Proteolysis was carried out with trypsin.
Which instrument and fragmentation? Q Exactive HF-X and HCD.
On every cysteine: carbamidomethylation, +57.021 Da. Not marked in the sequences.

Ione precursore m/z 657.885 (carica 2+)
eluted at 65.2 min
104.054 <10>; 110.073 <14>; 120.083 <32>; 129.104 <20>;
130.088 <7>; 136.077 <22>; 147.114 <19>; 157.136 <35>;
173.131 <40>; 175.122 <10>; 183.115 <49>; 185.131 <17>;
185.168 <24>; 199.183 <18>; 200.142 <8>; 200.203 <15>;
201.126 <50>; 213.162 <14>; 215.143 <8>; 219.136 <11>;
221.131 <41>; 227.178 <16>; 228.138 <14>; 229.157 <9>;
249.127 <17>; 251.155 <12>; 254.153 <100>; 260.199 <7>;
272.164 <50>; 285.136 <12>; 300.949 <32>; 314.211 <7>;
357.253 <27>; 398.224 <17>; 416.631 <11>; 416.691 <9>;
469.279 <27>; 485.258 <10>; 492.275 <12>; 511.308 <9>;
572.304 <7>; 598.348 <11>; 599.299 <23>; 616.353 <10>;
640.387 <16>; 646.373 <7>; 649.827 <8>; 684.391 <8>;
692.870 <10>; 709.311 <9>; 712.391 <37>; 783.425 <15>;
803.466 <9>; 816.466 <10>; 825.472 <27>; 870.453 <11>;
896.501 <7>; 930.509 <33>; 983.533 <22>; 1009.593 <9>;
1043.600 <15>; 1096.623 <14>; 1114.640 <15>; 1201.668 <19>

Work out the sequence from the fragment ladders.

Precursor m/z 657.885 at 2+ works out to 1313.755 Da neutral mass.

From a start of water plus a proton (19.018), the y ions read from the C-terminal end:
y2 219.136: +200.118 = maybe L/I + S, or T + V; order not shown
y4 469.279: +250.143 = maybe H + L/I; order not shown
y5 616.353: +147.074 = F
y7 816.466: +200.113 = maybe L/I + S, or T + V; order not shown
y8 930.509: +114.043 = N
y9 1043.600: +113.091 = L/I
y10 1114.640: +71.040 = A
y11 1201.668: +87.028 = S
Step from the final y ion to the whole peptide (MH+): 113.09 = L/I

In the b series, reading runs from the N-terminus and begins at a proton (1.007):
b2 201.126: +200.119 = maybe L/I + S, or T + V; order not shown
b3 272.164: +71.038 = A
b 983.533: +711.369 = residues not identified by this step
b 1096.623: +113.090 = L/I
Final b -> MH+ less water: 200.13 = maybe L/I + S, or T + V; order not shown

The complement of y 469.279 lies 137.04 from b 983.533: H

Reading, N- to C-terminus: LSALN[200.113 Da]FHL[200.118 Da] (unresolved stretches are given as masses). Leu and Ile weigh the same, so both are written L.

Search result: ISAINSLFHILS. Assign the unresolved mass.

200.113: SL, 200.116 by calculation
200.118: LS, 200.116 by calculation
Whole peptide: calculated 1313.734 Da, measured 1313.755.

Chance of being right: 99%
Ions assigned: 219.14 (y2+), 469.28 (y4+), 616.35 (y5+), 816.47 (y7+), 930.51 (y8+), 1043.60 (y9+), 1114.64 (y10+), 1201.67 (y11+), 201.13 (b2+), 272.16 (b3+), 983.53 (b9+), 492.28 (b9++), 1096.62 (b10+), 314.21 (y3-H2O+), 598.35 (y5-H2O+), 183.12 (b2-H2O+), 254.15 (b3-H2O+), 173.13 (a2+), 157.14 (int. AI-CO), 185.13 (int. AI), 199.18 (int. IL-CO), 200.14 (int. IN-CO), 227.18 (int. IL), 228.14 (int. IN), 251.16 (int. HI), 285.14 (int. FH), 398.22 (int. LFH), 485.26 (int. SLFH), 511.31 (int. LFHI), 110.07 (imm(H)), 120.08 (imm(F))